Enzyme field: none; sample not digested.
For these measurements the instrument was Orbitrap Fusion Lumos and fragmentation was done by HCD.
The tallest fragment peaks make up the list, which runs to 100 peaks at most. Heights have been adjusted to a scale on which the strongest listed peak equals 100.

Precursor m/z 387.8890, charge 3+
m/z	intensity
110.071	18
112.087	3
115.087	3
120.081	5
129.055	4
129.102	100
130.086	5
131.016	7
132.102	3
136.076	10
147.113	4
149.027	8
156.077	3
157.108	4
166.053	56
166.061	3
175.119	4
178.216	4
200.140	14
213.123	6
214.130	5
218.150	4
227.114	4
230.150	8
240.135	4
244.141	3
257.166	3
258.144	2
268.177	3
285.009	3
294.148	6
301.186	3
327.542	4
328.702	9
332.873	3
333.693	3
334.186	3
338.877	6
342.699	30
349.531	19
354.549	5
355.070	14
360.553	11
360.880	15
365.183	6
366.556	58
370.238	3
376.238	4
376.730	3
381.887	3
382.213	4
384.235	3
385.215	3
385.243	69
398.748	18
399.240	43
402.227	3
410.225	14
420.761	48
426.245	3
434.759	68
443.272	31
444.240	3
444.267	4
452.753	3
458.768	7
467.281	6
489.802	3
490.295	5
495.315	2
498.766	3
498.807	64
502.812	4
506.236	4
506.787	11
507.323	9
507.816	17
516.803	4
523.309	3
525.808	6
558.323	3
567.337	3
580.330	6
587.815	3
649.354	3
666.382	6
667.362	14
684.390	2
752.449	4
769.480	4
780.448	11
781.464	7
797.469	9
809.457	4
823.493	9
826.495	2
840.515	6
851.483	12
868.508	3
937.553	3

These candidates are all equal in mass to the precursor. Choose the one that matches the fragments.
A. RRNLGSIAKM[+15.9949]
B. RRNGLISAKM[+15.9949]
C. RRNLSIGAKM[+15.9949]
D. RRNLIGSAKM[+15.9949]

A = RRNLGSIAKM[+15.9949]. Matched b and y ions per candidate: 12 for A, 10 for B, 10 for C and 10 for D.

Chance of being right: 99%
Assigned peaks: immonium R-NH3 = 112.087; b2^2 = 157.108; y1 = 166.053; b3^2 = 214.130; y2-CH4SO = 230.150; int(LGS-H2O) = 240.135; int(LGS) = 258.144; y2 = 294.148; y3-CH4SO = 301.186; b6-H2O^2 = 333.693; b6-NH3^2 = 334.186; b6^2 = 342.699; y3 = 365.183; parent-CH4SO^3 = 366.556; parent-H2O^3 = 381.887; parent-NH3^3 = 382.213; int(RNL) = 384.235; b7^2 = 399.240; b3-NH3 = 410.225; b8-NH3^2 = 426.245; b8^2 = 434.759; b9-H2O^2 = 489.802; b9-NH3^2 = 490.295; b9^2 = 498.807; b4-NH3 = 523.309; y6-CH4SO = 558.323; b5-NH3 = 580.330; b6-H2O = 666.382; b6-NH3 = 667.362; b6 = 684.390; a7 = 769.480; b7-NH3 = 780.448; b7 = 797.469; a8 = 840.515; b8-NH3 = 851.483; b8 = 868.508